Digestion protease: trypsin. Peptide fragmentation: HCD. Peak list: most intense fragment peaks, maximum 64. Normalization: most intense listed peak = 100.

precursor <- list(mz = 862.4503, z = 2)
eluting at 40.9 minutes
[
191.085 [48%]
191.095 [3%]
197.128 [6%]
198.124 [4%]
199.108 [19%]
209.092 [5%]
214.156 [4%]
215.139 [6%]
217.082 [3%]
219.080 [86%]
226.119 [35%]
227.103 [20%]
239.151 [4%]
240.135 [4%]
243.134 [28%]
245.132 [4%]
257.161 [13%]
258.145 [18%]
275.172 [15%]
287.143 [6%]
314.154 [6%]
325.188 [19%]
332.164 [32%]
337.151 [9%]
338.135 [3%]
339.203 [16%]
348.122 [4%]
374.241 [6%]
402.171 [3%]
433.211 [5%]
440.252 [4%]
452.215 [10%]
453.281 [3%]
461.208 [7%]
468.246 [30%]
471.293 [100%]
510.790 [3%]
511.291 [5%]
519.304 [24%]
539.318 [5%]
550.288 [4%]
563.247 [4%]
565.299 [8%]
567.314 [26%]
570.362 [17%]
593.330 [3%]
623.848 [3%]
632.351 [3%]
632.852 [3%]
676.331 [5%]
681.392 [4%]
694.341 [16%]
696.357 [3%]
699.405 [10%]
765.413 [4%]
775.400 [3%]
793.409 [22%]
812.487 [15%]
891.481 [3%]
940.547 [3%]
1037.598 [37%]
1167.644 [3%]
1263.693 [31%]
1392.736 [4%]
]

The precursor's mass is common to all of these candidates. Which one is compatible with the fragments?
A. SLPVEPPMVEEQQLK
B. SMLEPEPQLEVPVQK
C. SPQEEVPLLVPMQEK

B

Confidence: 99%
Annotated peaks:
ion	m/z
y2 +QK	275.17
y3 +V	374.24
y4 +P	471.29
y5 +V	570.36
y6 +E	699.41
y7 +L	812.49
y8 +Q	940.55
y9 +P	1037.60
y9 2+	519.30
y11 +PE	1263.69
y11 2+	632.35
y12 +E	1392.74
b2 +SM	219.08
b3 +L	332.16
b4 +E	461.21
y2-H2O	257.16
y2-NH3	258.15
y4-H2O	453.28
y6-H2O	681.39
y9-NH3 2+	510.79
b3-H2O	314.15
a2	191.09
a4	433.21
internal-VP	197.13
internal-PQ-CO	198.12
internal-EP-CO	199.11
internal-EP-H2O	209.09
internal-LE-CO	215.14
internal-PQ	226.12
internal-EP	227.10
internal-LE	243.13
internal-ML	245.13
internal-PVQ	325.19
internal-PQL	339.20
internal-PEPQ	452.22
internal-EPQL	468.25
internal-PEPQL	565.30
internal-PQLEV	567.31
internal-PEPQLE	694.34
y11 2+ 13C	632.85